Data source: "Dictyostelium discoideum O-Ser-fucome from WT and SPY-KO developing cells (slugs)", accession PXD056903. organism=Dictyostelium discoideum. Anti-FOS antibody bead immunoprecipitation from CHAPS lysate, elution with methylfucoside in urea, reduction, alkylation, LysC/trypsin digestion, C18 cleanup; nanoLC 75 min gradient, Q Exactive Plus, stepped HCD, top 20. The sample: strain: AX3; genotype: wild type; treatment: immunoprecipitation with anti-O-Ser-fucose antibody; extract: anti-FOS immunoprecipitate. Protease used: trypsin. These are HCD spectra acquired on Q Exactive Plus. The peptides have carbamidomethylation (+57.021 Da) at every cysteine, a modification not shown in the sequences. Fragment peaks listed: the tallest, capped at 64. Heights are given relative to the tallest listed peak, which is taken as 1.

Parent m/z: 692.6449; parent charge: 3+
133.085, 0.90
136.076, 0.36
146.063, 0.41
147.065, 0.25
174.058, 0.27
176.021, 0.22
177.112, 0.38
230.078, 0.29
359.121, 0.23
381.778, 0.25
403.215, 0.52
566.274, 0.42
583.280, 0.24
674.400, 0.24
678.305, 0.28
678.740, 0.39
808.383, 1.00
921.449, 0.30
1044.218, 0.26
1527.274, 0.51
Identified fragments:
* 136.076 = Imm-Y
* 146.063 = a_1
* 174.058 = b_1
* 230.078 = int ND
* 359.121 = int NDE
* 403.215 = y_3
* 566.274 = y_4
* 808.383 = y_6
* 921.449 = y_7
Proposed sequence: (ac)-MNDEEFFSLLNQYPMR
Confidence: probable
Modified residues: acetylation on the N-terminus | Molecular formula: C92H134N22O29S2 | Mass error: +0.0 ppm | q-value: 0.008 | From protein: Putative uncharacterized protein DDB_G0289159 (DDB_G0289159, Q54HX2) | Protein positions: 1-16 | Protein's organism: Dictyostelium discoideum